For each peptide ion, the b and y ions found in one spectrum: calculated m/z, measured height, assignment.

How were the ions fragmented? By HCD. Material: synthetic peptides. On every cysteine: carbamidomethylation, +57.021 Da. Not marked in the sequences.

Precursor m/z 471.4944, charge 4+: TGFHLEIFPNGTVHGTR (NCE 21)
159.08	2	b2
235.63	1	y4^2+
313.50	25	y9^3+
333.19	2	y3
343.17	3	b6^2+
362.52	8	y10^3+
364.20	2	y7^2+
399.71	3	b7^2+
400.22	1	y11^3+
421.22	6	y8^2+
469.74	100	y9^2+
470.25	45	y4
473.25	5	b8^2+
543.28	10	y10^2+
569.32	1	y5
575.63	6	y15^3+
594.64	9	y16^3+
599.82	2	y11^2+
685.33	8	b6
727.38	2	y7
798.41	22	b7
841.43	1	y8
945.48	5	b8

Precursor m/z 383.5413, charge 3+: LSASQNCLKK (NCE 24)
147.11	7	y1
201.12	9	b2
275.21	4	y2
388.29	2	y3
395.72	3	y6^2+
439.23	35	y7^2+
474.75	47	y8^2+
518.27	100	y9^2+
548.32	4	y4
662.37	10	y5
790.42	7	y6
877.46	14	y7

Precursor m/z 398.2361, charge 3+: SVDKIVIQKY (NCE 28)
182.08	37	y1
187.11	44	b2
276.16	11	y4^2+
302.13	5	b3
310.18	97	y2
321.69	2	b6^2+
325.70	2	y5^2+
430.23	22	b4
438.23	42	y3
446.29	22	y7^2+
503.80	100	y8^2+
543.31	67	b5
551.32	67	y4
553.33	31	y9^2+
642.38	35	b6
650.39	56	y5
755.47	1	b7
763.47	33	y6
1006.59	1	y8

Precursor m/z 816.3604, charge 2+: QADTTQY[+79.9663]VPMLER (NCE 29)
175.12	13	y1
200.10	7	b2
304.16	8	y2
315.13	6	b3
416.18	3	b4
417.25	10	y3
548.29	4	y4
608.78	6	y9^2+
645.34	100	y5
744.41	32	y6
987.44	38	y7
1115.50	12	y8
1216.54	22	y9
1317.59	9	y10
1432.62	6	y11